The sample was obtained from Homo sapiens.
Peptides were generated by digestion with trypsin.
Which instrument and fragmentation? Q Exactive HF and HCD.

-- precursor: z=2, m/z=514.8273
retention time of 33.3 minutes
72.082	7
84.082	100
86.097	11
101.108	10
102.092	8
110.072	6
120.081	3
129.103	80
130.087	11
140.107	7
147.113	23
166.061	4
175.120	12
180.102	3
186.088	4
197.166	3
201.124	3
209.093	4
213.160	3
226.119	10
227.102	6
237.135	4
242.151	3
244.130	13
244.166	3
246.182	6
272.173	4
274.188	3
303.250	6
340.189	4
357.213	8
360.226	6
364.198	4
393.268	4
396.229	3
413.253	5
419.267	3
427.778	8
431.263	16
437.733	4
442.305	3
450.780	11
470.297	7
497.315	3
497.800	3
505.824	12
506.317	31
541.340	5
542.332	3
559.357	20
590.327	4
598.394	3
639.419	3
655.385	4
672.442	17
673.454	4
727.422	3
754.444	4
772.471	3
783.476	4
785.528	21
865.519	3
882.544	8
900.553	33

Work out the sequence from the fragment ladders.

Precursor: m/z 514.8273; charge: 2+; neutral mass: 1027.640 Da.

y fragments, read from the C-terminus, starting with one water and one proton (19.018):
y1 147.113: +128.095 = K
y2 246.182: +99.069 = V
y3 360.226: +114.044 = N
y4 431.263: +71.037 = A
y5 559.357: +128.094 = K
y6 672.442: +113.085 = L/I
y7 785.528: +113.086 = L/I
y8 900.553: +115.025 = D
Last y -> MH+ (whole peptide): 128.09 = K

b series | from N-terminus | start H+ (1.007):
b2 244.130: +243.123 = possibly D + K, or R + S
b3 357.213: +113.083 = L/I
b4 470.297: +113.084 = L/I
b5 598.394: +128.097 = K
b7 783.476: +185.082 = possibly A + N, or G + Q
b8 882.544: +99.068 = V
Subtract the last b ion from the whole peptide (MH+, less water): 128.09 = K

Assigned peptide KDLLKANVK, theoretical mass 1027.639 Da. The steps do not tell L from I, so the letters chosen there are not shown by the ladders.

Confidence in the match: 0.99
Peak assignments: 72.08 [imm V] | 84.08 [imm K-NH3] | 86.10 [imm L/I] | 101.11 [a1] | 129.10 [y1-H2O] | 130.09 [y1-NH3] | 147.11 [y1] | 186.09 [AN internal] | 226.12 [b2-H2O] | 227.10 [b2-NH3] | 244.13 [b2] | 246.18 [y2] | 340.19 [b3-NH3] | 357.21 [b3] | 360.23 [y3] | 393.27 [y7²⁺] | 413.25 [y4-H2O] | 431.26 [y4] | 442.31 [a4] | 450.78 [y8²⁺] | 470.30 [b4] | 505.82 [precursor-H2O²⁺] | 506.32 [precursor-NH3²⁺] | 542.33 [y5-NH3] | 559.36 [y5] | 598.39 [b5] | 672.44 [y6] | 783.48 [b7] | 785.53 [y7] | 865.52 [b8-NH3] | 882.54 [b8] | 900.55 [y8]